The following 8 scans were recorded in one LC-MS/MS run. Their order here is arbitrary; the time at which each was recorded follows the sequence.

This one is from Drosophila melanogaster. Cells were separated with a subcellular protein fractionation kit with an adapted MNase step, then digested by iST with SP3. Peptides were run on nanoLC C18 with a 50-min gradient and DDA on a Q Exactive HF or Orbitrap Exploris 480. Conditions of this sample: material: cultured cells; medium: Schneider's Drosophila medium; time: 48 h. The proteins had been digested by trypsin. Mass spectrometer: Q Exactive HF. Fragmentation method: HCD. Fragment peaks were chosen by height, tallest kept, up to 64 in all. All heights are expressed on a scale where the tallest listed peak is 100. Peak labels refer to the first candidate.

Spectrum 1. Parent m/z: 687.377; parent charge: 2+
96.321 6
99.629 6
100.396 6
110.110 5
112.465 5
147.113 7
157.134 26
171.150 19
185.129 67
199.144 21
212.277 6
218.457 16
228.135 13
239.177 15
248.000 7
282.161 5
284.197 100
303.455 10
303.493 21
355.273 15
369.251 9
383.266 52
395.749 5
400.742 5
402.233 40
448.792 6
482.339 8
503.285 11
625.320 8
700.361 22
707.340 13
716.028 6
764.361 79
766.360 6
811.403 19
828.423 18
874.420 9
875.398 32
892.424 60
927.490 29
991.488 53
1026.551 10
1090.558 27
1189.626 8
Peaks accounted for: y1 147.113, y4 402.233, y5 503.285, y7 707.340, y8 764.361, y9 892.424, y10 991.488, y11 1090.558, y12 1189.626, b2 185.129, b3 284.197, b4 383.266, b5 482.339, y8-CH4SO 700.361, y9-CH4SO 828.423, y9-NH3 875.398, y10-CH4SO 927.490, a2 157.134, a4 355.273, int(VV-CO) 171.150, int(VV) 199.144, int(VQ) 228.135
Peptide call: AIVVVQGGM(+15.99)TPSAK (very strong, 99%)
RT: 34.7 min

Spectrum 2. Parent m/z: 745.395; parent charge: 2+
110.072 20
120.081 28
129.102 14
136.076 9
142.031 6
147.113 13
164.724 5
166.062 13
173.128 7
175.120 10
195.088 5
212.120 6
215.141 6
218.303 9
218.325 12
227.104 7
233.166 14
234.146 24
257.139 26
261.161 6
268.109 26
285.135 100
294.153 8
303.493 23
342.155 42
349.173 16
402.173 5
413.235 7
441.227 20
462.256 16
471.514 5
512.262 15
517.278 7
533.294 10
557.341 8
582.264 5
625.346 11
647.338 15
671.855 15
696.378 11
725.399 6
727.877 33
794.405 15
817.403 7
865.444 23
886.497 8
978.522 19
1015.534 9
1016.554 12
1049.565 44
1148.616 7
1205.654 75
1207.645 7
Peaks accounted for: y1 147.113, y2 234.146, y3 349.173, y4 462.256, y5 533.294, y6 647.338, y7 794.405, y8 865.444, y9 978.522, y10 1049.565, y12 1205.654, y13++ 671.855, b2 285.135, b3 342.155, b4 441.227, b5 512.262, b6 625.346, b7 696.378, y1-H2O 129.102, a2 257.139, int(HG) 195.088, Imm-H 110.072, Imm-F 120.081
Peptide call: FHGVALAFNALDSK (very strong, 99%)
RT: 50.5 min

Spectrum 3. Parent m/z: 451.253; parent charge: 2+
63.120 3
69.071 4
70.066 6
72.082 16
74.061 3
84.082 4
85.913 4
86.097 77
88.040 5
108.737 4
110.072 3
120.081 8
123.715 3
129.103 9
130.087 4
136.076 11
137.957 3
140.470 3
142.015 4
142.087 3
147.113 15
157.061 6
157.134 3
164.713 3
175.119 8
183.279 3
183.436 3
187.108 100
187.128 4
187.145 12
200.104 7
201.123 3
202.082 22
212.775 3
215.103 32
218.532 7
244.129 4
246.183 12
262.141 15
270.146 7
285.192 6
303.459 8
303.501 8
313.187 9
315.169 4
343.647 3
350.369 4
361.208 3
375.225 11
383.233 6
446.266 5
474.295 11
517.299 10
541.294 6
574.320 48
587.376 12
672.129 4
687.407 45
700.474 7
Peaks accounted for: y1 147.113, y2 262.141, y3 375.225, y4 446.266, y5 517.299, y6 574.320, y7 687.407, b2 215.103, y1-H2O 129.103, y1-NH3 130.087, y2-H2O 244.129, a1 88.040, a2 187.108, int(GAA) 200.104, int(IGAA) 313.187, Imm-V 72.082, Imm-K-NH3 84.082, Imm-L/I 86.097
Peptide call: DVIGAALDK (very strong, 99%)
RT: 41.3 min

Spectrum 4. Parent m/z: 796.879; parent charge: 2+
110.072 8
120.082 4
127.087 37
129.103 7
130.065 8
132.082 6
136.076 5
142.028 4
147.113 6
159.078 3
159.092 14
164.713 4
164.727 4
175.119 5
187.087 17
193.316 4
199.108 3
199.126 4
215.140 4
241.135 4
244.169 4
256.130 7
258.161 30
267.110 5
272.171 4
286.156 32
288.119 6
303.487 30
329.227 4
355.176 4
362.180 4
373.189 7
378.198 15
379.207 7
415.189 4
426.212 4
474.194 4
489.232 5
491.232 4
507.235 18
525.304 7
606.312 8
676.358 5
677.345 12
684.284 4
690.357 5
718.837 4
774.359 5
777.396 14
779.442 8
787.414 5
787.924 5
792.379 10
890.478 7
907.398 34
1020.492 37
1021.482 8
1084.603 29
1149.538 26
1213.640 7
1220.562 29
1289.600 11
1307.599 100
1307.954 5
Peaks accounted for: y1 147.113, y4 378.198, y5 507.235, y6 606.312, y7 677.345, y8 792.379, y9 907.398, y10 1020.492, y11 1149.538, y12 1220.562, y13 1307.599, b2 286.156, b3 373.189, y1-H2O 129.103, y5-H2O 489.232, y8-H2O 774.359, y13-H2O 1289.600, b3-H2O 355.176, b4-H2O 426.212, a2 258.161, int(SA) 159.078, int(SAE) 288.119, Imm-W 159.092
Peptide call: VWSAELDDAVEGSSK (very strong, 99%)
RT: 47.6 min

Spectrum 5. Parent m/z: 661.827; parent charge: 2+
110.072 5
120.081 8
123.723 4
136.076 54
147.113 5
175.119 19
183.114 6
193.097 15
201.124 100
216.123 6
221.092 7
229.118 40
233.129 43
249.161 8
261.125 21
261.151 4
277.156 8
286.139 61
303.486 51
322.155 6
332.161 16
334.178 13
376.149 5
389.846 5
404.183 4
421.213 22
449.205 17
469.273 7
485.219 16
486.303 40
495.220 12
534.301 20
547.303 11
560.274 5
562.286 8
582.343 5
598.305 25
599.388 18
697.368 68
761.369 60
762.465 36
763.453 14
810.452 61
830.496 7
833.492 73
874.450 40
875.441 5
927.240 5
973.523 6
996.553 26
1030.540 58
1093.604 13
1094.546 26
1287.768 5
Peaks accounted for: y1 175.119, y2 322.155, y3 485.219, y4 598.305, y5 761.369, y6 874.450, y8 1094.546, b2 229.118, b3 286.139, b4 449.205, b5 562.286, y4-CH4SO 534.301, y5-CH4SO 697.368, y6-CH4SO 810.452, y8-CH4SO 1030.540, a2 201.124, int(LGY) 334.178, Imm-Y 136.076
Peptide call: DLGYLYLYM(+15.99)R (very strong, 99%)
RT: 57.1 min

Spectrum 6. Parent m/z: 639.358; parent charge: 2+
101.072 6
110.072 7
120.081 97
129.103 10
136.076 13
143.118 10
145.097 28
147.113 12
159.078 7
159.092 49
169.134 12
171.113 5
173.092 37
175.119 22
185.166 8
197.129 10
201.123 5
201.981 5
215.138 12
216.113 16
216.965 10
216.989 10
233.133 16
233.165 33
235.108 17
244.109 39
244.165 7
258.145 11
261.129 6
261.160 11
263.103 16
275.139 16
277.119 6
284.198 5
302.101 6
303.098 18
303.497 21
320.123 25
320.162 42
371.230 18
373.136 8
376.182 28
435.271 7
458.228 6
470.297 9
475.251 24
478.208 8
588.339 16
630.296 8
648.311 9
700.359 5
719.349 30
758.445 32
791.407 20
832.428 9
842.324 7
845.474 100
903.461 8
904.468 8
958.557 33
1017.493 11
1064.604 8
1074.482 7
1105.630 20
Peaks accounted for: y1 147.113, y3 376.182, y4 475.251, y5 588.339, y7 758.445, y8 845.474, y9 958.557, y10 1105.630, b2 173.092, b3 320.162, y1-H2O 129.103, y4-NH3 458.228, a2 145.097, int(GL-CO) 143.118, int(GL) 171.113, int(IS) 201.123, int(FI-CO) 233.165, int(ISG) 258.145, int(FI) 261.160, int(GLL) 284.198, int(ISGL) 371.230, Imm-F 120.081
Peptide call: TAFISGLLVNDK (very strong, 99%)
RT: 54.2 min

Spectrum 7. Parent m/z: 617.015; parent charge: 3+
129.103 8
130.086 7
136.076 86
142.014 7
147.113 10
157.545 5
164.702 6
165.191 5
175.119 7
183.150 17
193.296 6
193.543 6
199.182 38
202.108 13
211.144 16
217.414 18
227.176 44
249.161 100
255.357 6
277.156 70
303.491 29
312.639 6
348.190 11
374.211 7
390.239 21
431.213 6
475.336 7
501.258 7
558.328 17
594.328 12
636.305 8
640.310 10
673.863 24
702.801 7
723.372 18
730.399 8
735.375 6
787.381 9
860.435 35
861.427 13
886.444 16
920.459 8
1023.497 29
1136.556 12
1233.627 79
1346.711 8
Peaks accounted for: y1 147.113, y3 348.190, y5 594.328, y6 723.372, y7 860.435, y8 1023.497, y10 1233.627, y11 1346.711, y11++ 673.863, y12++ 730.399, b2 277.156, b3 390.239, y1-H2O 129.103, y1-NH3 130.086, a2 249.161, int(LP-CO) 183.150, int(LL-CO) 199.182, int(LP) 211.144, int(LL) 227.176, int(PLY) 374.211, int(PLYHE) 640.310, int(PLYHEF) 787.381, Imm-Y 136.076
Peptide call: LYLLLPLYHEFVNSK (very strong, 99%)
RT: 63.0 min

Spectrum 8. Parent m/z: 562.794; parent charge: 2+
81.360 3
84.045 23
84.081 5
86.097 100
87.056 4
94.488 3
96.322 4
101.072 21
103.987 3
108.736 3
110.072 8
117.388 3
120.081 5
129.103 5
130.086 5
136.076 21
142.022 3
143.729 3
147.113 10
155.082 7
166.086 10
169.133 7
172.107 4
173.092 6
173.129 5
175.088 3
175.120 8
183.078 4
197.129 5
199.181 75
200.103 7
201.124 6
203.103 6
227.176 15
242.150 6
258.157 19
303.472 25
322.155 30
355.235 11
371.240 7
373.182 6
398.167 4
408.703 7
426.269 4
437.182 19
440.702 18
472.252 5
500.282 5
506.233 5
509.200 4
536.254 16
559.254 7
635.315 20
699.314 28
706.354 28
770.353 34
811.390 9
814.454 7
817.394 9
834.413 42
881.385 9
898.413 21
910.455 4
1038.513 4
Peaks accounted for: y1 175.120, y2 322.155, y3 437.182, y4 536.254, y5 699.314, y6 770.353, y7 898.413, b2 227.176, b3 355.235, b4 426.269, y2-CH4SO 258.157, y3-CH4SO 373.182, y4-CH4SO 472.252, y5-CH4SO 635.315, y6-CH4SO 706.354, y7-CH4SO 834.413, y7-NH3 881.385, y7-H2O++ 440.702, a2 199.181, int(QA-CO) 172.107, int(QA) 200.103, int(IQ) 242.150, Imm-Q-NH3 84.045, Imm-L/I 86.097, Imm-Q 101.072, Imm-Y 136.076
Peptide call: LIQAYVDM(+15.99)R (very strong, 99%)
RT: 36.8 min